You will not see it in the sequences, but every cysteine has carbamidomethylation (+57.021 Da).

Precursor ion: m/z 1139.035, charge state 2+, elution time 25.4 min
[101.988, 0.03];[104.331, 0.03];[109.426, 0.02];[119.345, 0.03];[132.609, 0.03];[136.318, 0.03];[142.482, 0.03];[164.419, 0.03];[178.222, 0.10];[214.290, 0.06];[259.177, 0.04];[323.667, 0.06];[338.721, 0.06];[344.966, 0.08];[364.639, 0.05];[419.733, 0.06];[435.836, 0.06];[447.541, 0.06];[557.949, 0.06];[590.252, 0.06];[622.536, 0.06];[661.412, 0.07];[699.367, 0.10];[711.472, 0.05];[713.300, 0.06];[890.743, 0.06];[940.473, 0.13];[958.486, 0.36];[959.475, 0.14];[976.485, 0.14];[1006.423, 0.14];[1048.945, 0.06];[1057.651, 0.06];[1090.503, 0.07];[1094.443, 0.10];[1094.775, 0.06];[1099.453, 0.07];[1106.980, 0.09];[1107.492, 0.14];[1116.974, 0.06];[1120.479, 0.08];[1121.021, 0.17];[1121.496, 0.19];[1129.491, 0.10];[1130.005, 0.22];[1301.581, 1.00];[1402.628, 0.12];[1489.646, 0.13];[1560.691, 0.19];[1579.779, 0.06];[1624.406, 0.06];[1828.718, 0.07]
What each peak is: 1301.581 = y12 | 958.486 = b10-H2O | 1560.691 = y15 | 976.485 = b10 | 1107.492 = y10 | 1006.423 = y9 | 959.475 = b10-NH3 | 1489.646 = y14 | 1402.628 = y13 | 699.367 = b7-H2O
Matches:
1. VTTTNTVASTPPTPTCEDAASR (0.90)
PTMs: only the fixed ones; Molecular formula: C92H153N27O38S; Theoretical neutral mass: 2276.0591 Da; Backbone bonds with an ion: 6 of 21; Order not fixed by the main ion series: V1-V7, P14-R22

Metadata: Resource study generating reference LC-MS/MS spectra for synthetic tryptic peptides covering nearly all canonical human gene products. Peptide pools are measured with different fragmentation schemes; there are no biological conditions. Recorded for this sample: run type: standard. The data were collected using HCD fragmentation. Sample: chemically synthesised peptides.